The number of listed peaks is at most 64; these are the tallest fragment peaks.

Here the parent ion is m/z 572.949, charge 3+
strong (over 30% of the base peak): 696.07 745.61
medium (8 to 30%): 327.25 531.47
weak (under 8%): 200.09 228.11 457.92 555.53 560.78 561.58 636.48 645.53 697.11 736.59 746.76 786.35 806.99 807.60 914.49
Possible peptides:
1. NLVTEVFPDHDFQR	0.90
Modified residues: none | Cleavages seen: 5 of 13 | Source protein: Peroxisomal 3,2-trans-enoyl-CoA isomerase (CGI_10011875, K1R6C2) | Residues: 297-310 | Species: Magallana gigas | Observed mass: 1715.825 Da | Order not shown by the fragments: N1-L2, E5-V6, P8-R14
Ion assignments: a2 = 200.09, b2 = 228.11, b3 = 327.25, y7^2 = 457.92, y8^2 = 531.47, y10^2 = 645.53, y11^2 = 696.07, y12-18^2 = 736.59, y12^2 = 745.61, y7 = 914.49

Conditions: Organism(s): Magallana gigas. Recorded for this sample: material: gill mitochondria. The digesting enzyme was trypsin. Ion dissociation was performed by CID. Expect fragment mass errors of up to 0.5 m/z.